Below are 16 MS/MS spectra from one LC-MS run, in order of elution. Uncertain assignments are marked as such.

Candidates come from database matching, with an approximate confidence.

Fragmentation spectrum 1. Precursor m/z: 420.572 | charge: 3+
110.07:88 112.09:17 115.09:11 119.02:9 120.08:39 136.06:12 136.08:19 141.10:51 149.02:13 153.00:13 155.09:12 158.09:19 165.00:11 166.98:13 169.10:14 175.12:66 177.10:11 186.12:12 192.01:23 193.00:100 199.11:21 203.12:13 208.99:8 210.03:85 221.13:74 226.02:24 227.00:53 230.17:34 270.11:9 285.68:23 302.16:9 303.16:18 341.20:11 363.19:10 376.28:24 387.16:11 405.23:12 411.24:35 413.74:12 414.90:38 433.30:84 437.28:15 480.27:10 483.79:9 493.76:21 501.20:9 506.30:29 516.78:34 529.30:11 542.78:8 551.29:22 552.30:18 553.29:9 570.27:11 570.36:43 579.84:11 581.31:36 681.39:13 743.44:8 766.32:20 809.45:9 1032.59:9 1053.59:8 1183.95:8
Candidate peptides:
* RDDNAGK(+229.16)VR - 70%
Matched peaks:
175.12	y_1+
414.90	parent-NH3+++
230.17	tag ion
493.76	b_7++
158.09	y_1-NH3+
552.30	y_8++
112.09	immonium R-NH3
437.28	y_6++
387.16	b_3+
501.20	b_4+

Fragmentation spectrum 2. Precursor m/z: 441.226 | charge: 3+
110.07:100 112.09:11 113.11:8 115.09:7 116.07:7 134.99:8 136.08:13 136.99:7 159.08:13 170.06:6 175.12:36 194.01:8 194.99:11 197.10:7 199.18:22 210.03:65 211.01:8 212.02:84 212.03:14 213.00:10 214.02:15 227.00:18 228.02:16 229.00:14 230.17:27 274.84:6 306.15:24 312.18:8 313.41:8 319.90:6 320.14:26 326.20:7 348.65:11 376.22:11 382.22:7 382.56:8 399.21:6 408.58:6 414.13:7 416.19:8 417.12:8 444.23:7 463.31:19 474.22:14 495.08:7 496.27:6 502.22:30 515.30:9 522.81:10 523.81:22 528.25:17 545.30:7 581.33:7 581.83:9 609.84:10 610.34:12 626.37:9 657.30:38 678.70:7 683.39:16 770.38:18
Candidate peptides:
* RAC(+57.02)GGHGYSK(+229.16) - 55%
Matched peaks:
110.07	immonium H
502.22	b_5+
230.17	tag ion
320.14	b_6++
463.31	y_2+
683.39	y_4+
474.22	a_5+
136.08	immonium Y
348.65	b_7++
112.09	immonium R-NH3
626.37	y_3+

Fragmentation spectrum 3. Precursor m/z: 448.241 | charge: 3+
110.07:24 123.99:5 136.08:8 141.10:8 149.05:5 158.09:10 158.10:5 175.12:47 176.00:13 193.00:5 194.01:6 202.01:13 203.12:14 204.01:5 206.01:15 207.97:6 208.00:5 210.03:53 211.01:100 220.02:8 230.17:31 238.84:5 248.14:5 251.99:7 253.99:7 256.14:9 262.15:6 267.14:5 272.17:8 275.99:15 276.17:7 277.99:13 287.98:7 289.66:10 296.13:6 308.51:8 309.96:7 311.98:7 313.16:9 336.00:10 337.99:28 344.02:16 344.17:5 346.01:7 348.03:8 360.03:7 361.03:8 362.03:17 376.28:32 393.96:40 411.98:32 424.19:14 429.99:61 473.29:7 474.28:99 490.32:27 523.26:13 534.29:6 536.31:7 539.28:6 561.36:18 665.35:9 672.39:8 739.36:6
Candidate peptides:
* GTHQVMQANK(+229.16) - 90%
Calculated monoisotopic mass: 1341.7026 Da
Species: Mus musculus
Residues the ladder does not order: G1-H3, M6-Q7
Matched peaks:
376.28	y_1+
230.17	tag ion
490.32	y_2+
110.07	immonium H
561.36	y_3+
424.19	b_4+
523.26	b_5+
672.39	y_4-NH3+
473.29	y_2-NH3+
296.13	b_3+

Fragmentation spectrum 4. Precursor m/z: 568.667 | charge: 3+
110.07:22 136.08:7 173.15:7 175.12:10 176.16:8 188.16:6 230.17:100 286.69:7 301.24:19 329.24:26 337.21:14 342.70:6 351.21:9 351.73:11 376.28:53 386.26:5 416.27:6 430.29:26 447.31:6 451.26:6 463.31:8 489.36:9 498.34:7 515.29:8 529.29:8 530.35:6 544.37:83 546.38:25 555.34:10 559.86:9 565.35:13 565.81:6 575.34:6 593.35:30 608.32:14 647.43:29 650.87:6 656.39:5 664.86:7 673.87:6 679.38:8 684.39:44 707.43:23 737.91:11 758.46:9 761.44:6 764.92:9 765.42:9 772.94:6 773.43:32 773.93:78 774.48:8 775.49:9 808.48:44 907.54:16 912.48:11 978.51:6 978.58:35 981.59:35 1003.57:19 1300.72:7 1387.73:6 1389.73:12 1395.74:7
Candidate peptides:
* (+229.16)-SVREPMQTGIK(+229.16) - 95%
Calculated monoisotopic mass: 1702.9806 Da
Species: Mus musculus
Residues the ladder does not order: S1-V2, P5-M6
Matched peaks:
230.17	tag ion
376.28	y_1+
684.39	b_4-NH3+
647.43	y_4+
546.38	y_3+
1003.57	y_7+
608.32	b_9++
912.48	b_6-NH3+
555.34	b_3-NH3+
351.21	b_4++
758.46	y_5-NH3+
489.36	y_2+
775.49	y_5+
529.29	b_7++
286.69	b_3++
664.86	b_10++
416.27	b_2+
342.70	b_4-NH3++

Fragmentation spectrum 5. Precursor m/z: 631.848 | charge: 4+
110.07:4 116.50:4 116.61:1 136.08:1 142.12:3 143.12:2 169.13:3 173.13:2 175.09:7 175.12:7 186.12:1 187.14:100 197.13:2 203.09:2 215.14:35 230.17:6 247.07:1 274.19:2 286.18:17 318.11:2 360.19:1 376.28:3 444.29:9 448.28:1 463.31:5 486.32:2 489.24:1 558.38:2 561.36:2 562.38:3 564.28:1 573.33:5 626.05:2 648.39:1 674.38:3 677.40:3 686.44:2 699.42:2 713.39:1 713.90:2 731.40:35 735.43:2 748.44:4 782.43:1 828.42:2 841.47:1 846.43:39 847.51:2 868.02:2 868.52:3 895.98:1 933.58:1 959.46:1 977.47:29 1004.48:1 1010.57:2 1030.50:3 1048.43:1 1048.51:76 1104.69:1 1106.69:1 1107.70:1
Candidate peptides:
* (+229.16)-AFLSSPEHVNRPINGN(+0.98)GK(+229.16)Q - 30%
* (+229.16)-AFLSSPEHVNRPIN(+0.98)GNGK(+229.16)Q - 20%
* (+229.16)-AFLSSPEHVNRPINGNGK(+229.16)Q(+0.98) - 10%
Matched peaks, assuming the first:
230.17	tag ion
110.07	immonium H
486.32	y_2-H2O+
561.36	b_3+
735.43	b_5+
713.90	y_11++
448.28	b_2+
782.43	y_12++
648.39	b_4+

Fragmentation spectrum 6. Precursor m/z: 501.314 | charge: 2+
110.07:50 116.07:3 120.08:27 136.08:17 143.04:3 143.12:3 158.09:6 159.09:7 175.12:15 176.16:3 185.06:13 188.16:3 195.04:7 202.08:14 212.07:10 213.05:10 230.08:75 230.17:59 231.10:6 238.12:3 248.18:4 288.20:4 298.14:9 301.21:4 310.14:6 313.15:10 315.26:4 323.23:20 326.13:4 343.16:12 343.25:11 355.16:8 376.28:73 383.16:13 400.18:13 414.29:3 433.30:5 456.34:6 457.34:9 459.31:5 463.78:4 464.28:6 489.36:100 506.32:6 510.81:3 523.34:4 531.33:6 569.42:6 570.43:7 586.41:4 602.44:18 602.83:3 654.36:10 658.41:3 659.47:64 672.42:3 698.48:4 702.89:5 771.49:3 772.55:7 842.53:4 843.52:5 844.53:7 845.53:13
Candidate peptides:
* DNLGIIK(+229.16) - 98%
Calculated monoisotopic mass: 1000.6120 Da
Species: Mus musculus
Residues the ladder does not order: D1-N2
Matched peaks:
489.36	y_2+
230.08	b_2+
376.28	y_1+
659.47	y_4+
230.17	tag ion
602.44	y_3+
202.08	a_2+
400.18	b_4+
383.16	b_4-NH3+
343.16	b_3+
213.05	b_2-NH3+
212.07	b_2-H2O+
772.55	y_5+
326.13	b_3-NH3+

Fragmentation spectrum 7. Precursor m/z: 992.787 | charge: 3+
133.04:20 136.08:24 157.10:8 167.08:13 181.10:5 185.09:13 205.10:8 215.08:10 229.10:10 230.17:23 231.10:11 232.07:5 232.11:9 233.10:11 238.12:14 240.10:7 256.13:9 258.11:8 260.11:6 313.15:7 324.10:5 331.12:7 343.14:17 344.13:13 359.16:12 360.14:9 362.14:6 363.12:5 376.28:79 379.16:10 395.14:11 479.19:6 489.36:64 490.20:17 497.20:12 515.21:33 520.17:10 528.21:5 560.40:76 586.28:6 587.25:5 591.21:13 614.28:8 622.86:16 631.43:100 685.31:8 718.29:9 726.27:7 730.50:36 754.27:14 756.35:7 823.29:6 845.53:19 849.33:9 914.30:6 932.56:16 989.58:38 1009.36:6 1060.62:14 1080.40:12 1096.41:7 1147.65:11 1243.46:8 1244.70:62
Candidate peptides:
* MTEQPMMC(+57.02)AYC(+57.02)VTEPSAGSDVAAIK(+229.16) - 99%
Calculated monoisotopic mass: 2975.3410 Da
Species: Mus musculus
Residues the ladder does not order: M1-T2, C11-E14
Matched peaks:
631.43	y_4+
376.28	y_1+
560.40	y_3+
489.36	y_2+
1244.70	y_11+
989.58	y_8+
730.50	y_5+
515.21	internal-PSAGSD
136.08	immonium Y
230.17	tag ion
133.04	immonium C(cam)
845.53	y_6+
490.20	b_4+
932.56	y_7+
622.86	y_11++
754.27	internal-PMMC(+57.02)AY
238.12	internal-PSA-H2O
1060.62	y_9+
344.13	b_3-H2O+
591.21	internal-PMMC(+57.02)A
167.08	internal-PS-H2O
185.09	internal-PS
1080.40	b_9+
359.16	internal-TEQ
233.10	b_2+
395.14	internal-C(+57.02)AY
231.10	internal-TE
1147.65	y_10+
215.08	b_2-H2O+
229.10	internal-PM
520.17	internal-PMMC(+57.02)
718.29	b_6+
232.11	internal-C(+57.02)V-CO
360.14	internal-PMM
256.13	internal-PSA
849.33	b_7+
1243.46	b_10+
157.10	internal-PS-CO
258.11	internal-EQ
205.10	a_2+
313.15	internal-PSAG
240.10	internal-EQ-H2O
331.12	internal-AGSD
1009.36	b_8+
362.14	b_3+
260.11	internal-C(+57.02)V
363.12	internal-MC(+57.02)A
232.07	internal-C(+57.02)A
587.25	b_5+
324.10	internal-YC(+57.02)

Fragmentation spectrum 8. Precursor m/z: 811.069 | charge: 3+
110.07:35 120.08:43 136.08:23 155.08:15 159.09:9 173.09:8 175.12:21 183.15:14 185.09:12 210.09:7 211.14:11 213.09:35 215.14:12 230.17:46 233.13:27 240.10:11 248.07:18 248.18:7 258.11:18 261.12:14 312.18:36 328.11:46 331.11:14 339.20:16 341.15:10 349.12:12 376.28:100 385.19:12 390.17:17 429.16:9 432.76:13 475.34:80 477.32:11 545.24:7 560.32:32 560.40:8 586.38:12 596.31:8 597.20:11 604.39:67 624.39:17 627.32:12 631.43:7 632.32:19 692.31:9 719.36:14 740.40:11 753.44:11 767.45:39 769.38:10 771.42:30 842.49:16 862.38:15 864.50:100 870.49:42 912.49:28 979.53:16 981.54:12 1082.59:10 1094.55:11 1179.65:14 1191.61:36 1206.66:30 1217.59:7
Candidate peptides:
* SC(+57.02)TLTFLGSTATPDDPYEVK(+229.16) - 99%
Calculated monoisotopic mass: 2430.1827 Da
Species: Mus musculus
Residues the ladder does not order: S1-C2, L4-T12
Matched peaks:
864.50	y_5+
376.28	y_1+
475.34	y_2+
604.39	y_3+
230.17	tag ion
328.11	internal-PDD
120.08	immonium F
767.45	y_4+
1191.61	y_8+
213.09	internal-PD
233.13	internal-PY-CO
136.08	immonium Y
248.07	b_2+
390.17	internal-PYE
979.53	y_6+
155.08	internal-TA-H2O
331.11	b_3-H2O+
261.12	internal-PY
432.76	y_5++
349.12	b_3+
586.38	y_3-H2O+
185.09	internal-PD-CO
215.14	internal-TL
1094.55	y_7+
429.16	internal-TPDD
692.31	b_6-H2O+
596.31	y_8++
173.09	internal-TA
545.24	b_5-H2O+

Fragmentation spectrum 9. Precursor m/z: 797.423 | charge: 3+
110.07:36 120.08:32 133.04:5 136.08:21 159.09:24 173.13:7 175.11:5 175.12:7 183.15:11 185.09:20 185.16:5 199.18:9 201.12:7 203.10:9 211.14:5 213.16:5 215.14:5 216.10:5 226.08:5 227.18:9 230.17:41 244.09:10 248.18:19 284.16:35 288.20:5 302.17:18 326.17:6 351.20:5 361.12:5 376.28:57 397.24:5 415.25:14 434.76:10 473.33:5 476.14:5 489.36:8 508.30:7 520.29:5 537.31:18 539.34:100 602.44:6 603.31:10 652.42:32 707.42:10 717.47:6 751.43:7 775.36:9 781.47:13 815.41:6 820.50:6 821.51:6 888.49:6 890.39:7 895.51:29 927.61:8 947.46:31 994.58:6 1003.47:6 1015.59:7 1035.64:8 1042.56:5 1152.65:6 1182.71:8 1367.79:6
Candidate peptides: none found

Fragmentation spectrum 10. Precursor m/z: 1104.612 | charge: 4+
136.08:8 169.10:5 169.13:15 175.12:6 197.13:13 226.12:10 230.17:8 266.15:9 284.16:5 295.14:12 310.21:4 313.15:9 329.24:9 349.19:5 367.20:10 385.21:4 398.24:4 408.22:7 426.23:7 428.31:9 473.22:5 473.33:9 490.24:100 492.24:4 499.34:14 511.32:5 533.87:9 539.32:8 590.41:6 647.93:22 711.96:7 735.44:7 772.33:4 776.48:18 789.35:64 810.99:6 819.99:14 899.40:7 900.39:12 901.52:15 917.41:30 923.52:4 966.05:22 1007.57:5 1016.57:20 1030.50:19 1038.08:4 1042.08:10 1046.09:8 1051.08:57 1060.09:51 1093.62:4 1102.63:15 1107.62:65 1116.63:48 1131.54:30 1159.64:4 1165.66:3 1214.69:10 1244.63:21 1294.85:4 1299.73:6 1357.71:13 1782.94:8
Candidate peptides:
* (+229.16)-VVAPLK(+229.16)LDQESYETSIP(+15.99)VSTPAGSLLLTIQPSDPMSR via the M+1 peak - 60%
* (+229.16)-VVAPLK(+229.16)LDQESYETSIPVSTP(+15.99)AGSLLLTIQPSDPMSR via the M+1 peak - 25%
Species: Mus musculus
Matched peaks, assuming the first:
490.24	y_4+
1107.62	b_16-H2O++
789.35	y_7+
1051.08	b_15-H2O++
1060.09	b_15++
1116.63	b_16++
1131.54	y_10+
917.41	y_8+
966.05	b_13++
647.93	b_8++
1244.63	y_11+
1016.57	b_14++
1030.50	y_9+
776.48	b_10++
901.52	b_12++
499.34	b_3+
819.99	b_11++
1357.71	y_12+
295.14	internal-QPS-H2O
900.39	y_8-NH3+
226.12	internal-QP
428.31	b_2+
533.87	b_6++
313.15	internal-QPS
329.24	b_1+
1782.94	y_17+
539.32	internal-PAGSLL
136.08	immonium Y
230.17	tag ion
899.40	y_8-H2O+
426.23	internal-IQPS
711.96	b_9++
810.99	b_11-H2O++
590.41	b_7++
175.12	y_1+
169.10	internal-AP
1007.57	b_14-H2O++
473.22	y_4-NH3+
1294.85	b_8+
385.21	internal-VSTP
772.33	y_7-NH3+

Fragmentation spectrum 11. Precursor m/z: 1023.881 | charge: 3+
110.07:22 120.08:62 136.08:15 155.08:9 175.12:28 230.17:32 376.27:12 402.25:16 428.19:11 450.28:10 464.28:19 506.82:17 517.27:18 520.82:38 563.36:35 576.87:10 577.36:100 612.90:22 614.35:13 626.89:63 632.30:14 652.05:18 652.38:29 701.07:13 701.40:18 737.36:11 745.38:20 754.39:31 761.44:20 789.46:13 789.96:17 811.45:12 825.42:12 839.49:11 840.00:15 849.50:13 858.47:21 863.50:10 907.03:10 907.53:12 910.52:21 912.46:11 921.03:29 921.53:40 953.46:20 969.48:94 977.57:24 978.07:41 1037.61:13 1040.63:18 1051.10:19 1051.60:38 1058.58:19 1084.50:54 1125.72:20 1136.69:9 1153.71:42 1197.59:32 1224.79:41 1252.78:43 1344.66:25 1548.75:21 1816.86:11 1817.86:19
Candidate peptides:
* (+229.16)-AIEREVLLVPGN(+0.98)GFFIDGSAPTSFFR - 95%
Calculated monoisotopic mass: 3068.6174 Da
Species: Mus musculus
Residues the ladder does not order: A1-V6, P10-N12, G13-F14, P21-F25
Matched peaks:
577.36	b_8++
969.48	y_9+
626.89	b_9++
120.08	immonium F
1084.50	y_10+
1252.78	b_9+
1153.71	b_8+
1224.79	a_9+
520.82	b_7++
1197.59	y_11+
230.17	tag ion
754.39	y_6+
175.12	y_1+
1344.66	y_12+
1548.75	y_14+
910.52	b_6-NH3+
761.44	b_12++
1125.72	a_8+
1817.86	y_17+
464.28	b_6++
1040.63	b_7+
811.45	b_5-NH3+
825.42	y_7+
737.36	y_6-NH3+
912.46	y_8+
863.50	b_14++
155.08	internal-PG
1136.69	b_8-NH3+

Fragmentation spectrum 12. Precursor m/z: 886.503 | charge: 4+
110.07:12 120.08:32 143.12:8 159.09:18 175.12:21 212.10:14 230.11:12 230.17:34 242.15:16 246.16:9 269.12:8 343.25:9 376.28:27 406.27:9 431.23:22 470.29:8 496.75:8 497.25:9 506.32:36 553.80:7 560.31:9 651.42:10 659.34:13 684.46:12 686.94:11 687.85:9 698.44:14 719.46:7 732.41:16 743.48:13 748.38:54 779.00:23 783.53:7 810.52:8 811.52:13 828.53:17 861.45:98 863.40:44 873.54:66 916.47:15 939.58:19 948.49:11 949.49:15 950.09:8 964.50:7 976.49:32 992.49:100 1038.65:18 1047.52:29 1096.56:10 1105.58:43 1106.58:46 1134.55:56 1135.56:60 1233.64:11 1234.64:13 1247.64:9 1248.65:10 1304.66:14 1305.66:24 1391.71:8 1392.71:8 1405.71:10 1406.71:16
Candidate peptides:
* FFNHLSAVSESIQALGWVALAAK(+229.16)PGPFVK(+229.16) - 90%
Calculated monoisotopic mass: 3541.9855 Da
Species: Mus musculus
Residues the ladder does not order: F1-V8, S9-L15, G16-W17, A22-K23, P24-G25, P26-V28
Matched peaks:
873.54	y_6+
230.17	tag ion
120.08	immonium F
376.28	y_1+
779.00	y_11++
159.09	immonium W
828.53	y_12++
242.15	internal-ALG
916.47	b_8+
743.48	y_10++
110.07	immonium H
686.94	y_9++
651.42	y_8++
950.09	y_14++
719.46	y_4+

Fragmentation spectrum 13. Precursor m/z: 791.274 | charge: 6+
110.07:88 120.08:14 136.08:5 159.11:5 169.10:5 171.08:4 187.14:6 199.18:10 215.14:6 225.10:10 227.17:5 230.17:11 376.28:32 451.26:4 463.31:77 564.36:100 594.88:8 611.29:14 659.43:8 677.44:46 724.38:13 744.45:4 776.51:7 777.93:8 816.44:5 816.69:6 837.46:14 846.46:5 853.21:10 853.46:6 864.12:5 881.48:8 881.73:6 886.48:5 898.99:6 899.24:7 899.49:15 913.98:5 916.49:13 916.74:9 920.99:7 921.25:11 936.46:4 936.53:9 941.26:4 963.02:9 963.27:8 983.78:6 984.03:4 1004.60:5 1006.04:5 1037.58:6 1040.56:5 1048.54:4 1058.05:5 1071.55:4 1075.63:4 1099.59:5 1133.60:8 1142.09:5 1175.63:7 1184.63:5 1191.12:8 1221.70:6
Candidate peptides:
* LLSHC(+57.02)LLVTLASHHPADFTPAVHASLDK(+229.16)FLASVSTVLTSK(+229.16) - 45%
* LLSHC(+57.02)LLVTLASHHPADFTPAVHASLDK(+229.16)FIASVSTVLTSK(+229.16) - 45%
Matched peaks, assuming the first:
564.36	y_3+
110.07	immonium H
463.31	y_2+
677.44	y_4+
376.28	y_1+
837.46	b_7+
611.29	b_5+
120.08	immonium F
724.38	b_6+
230.17	tag ion
225.10	internal-SH
199.18	a_2+
936.53	b_8+
1191.12	b_22++
659.43	y_4-H2O+
776.51	y_5+
215.14	internal-TL
187.14	internal-TL-CO
1221.70	b_11+
1037.58	b_9+
227.17	b_2+
169.10	internal-PA
451.26	b_4+
1048.54	b_19-H2O++

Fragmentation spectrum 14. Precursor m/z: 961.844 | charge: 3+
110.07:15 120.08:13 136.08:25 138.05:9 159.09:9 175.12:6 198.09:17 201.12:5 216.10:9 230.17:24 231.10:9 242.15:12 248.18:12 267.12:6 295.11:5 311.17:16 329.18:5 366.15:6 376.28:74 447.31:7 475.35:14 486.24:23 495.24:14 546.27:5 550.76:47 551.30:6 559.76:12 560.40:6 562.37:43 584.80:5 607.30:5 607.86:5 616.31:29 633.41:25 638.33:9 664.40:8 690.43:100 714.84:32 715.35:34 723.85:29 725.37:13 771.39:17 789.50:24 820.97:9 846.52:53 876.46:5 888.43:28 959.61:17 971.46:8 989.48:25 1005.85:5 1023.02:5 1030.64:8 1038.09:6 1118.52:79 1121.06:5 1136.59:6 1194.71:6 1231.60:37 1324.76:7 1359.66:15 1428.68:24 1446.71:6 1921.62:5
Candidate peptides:
* (+229.16)-SFSSSYTELQSIMYALGVGASVK(+229.16) - 99%
Calculated monoisotopic mass: 2882.5141 Da
Species: Mus musculus
Residues the ladder does not order: S1-S3, S11-I12, M13-Y14
Matched peaks:
690.43	y_5+
1118.52	b_8+
376.28	y_1+
846.52	y_7+
562.37	y_3+
1231.60	b_9+
888.43	b_6+
633.41	y_4+
989.48	b_7+
136.08	immonium Y
789.50	y_6+
230.17	tag ion
1428.68	b_11-H2O+
959.61	y_8+
198.09	internal-QS-H2O
311.17	internal-LQS-H2O
1359.66	b_10+
475.35	y_2+
120.08	immonium F
725.37	b_5+
242.15	internal-LQ
216.10	internal-QS
638.33	b_4+
231.10	internal-TE
971.46	b_7-H2O+
1030.64	y_9+
1324.76	y_11+
366.15	internal-MYA
551.30	b_3+
267.12	internal-MY-CO
201.12	internal-SI
295.11	internal-MY
329.18	internal-LQS

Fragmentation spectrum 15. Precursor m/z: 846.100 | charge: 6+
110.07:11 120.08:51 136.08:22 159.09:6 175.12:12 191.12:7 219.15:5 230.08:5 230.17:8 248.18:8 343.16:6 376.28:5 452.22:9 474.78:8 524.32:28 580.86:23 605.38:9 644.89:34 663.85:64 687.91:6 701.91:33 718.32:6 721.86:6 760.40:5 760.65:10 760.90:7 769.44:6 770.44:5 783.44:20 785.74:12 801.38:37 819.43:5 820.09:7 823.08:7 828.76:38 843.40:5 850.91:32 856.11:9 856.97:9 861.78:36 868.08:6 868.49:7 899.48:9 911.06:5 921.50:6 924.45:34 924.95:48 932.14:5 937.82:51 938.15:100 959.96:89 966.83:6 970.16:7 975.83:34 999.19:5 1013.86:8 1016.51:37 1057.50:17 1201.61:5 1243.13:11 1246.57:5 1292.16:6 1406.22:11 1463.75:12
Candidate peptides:
* (+229.16)-EK(+229.16)MTVLQNYFEQNRDEVLDN(+0.98)LLAFVC(+57.02)DIRPEIHENYR via the M+1 peak - 45%
* (+229.16)-EK(+229.16)MTVLQNYFEQNRDEVLDNLLAFVC(+57.02)DIRPEIHENYR via the M+2 peak - 30%
* (+229.16)-EK(+229.16)MTVLQNYFEQN(+0.98)RDEVLDNLLAFVC(+57.02)DIRPEIHENYR via the M+1 peak - 10%
Species: Mus musculus
Matched peaks, assuming the first:
938.15	b_19+++ iso1
959.96	y_15++
663.85	y_10++
937.82	b_19+++
120.08	immonium F
924.95	y_14++ iso1
828.76	b_16+++
801.38	y_12++
1016.51	y_16++
861.78	b_17+++
924.45	y_14++
644.89	b_7++
701.91	b_8++
850.91	y_13++
524.32	b_5++
580.86	b_6++
136.08	immonium Y
783.44	b_9++
1057.50	y_8+
1463.75	b_20++
785.74	b_15+++
175.12	y_1+
110.07	immonium H
1406.22	b_19++
452.22	y_3+
899.48	b_18+++
856.97	b_10++
474.78	b_4++
1013.86	b_21+++
230.17	tag ion
921.50	b_11++
718.32	y_5+
1292.16	b_17++

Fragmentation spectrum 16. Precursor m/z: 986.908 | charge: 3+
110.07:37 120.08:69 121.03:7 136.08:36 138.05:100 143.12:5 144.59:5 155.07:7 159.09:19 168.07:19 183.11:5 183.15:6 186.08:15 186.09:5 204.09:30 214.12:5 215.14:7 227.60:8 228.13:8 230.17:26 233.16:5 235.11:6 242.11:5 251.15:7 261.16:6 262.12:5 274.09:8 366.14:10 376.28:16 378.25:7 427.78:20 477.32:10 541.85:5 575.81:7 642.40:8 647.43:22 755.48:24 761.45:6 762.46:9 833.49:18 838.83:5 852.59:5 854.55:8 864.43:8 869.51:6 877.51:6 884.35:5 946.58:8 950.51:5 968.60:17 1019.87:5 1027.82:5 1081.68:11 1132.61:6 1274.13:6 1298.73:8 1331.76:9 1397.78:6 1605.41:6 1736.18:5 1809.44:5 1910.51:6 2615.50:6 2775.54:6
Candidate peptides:
* (+229.16)-VEAILVNIFGGIVNC(+57.02)AIIAN(+0.98)GITK(+229.16) - 90%
Calculated monoisotopic mass: 2957.7029 Da
Species: Mus musculus
Residues the ladder does not order: V1-I4, F9-I17, G21-I22
Matched peaks:
120.08	immonium F
230.17	tag ion
755.48	b_5+
647.43	y_4+
833.49	y_6+
968.60	b_7+
376.28	y_1+
1081.68	b_8+
477.32	y_2+
762.46	y_5+
228.13	internal-GGI
854.55	b_6+
946.58	y_7+
642.40	b_4+
262.12	internal-FGG

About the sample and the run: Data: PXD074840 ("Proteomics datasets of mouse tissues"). The material is from Mus musculus. Tissue lysis in RIPA, acetone precipitation, trypsin digestion, TMT11plex labelling, ZIC-HILIC glycopeptide enrichment; Vanquish Neo nanoLC, Orbitrap Exploris 240, DDA stepped HCD. Digestion enzyme: trypsin. Measured on Orbitrap Exploris 240 (HCD).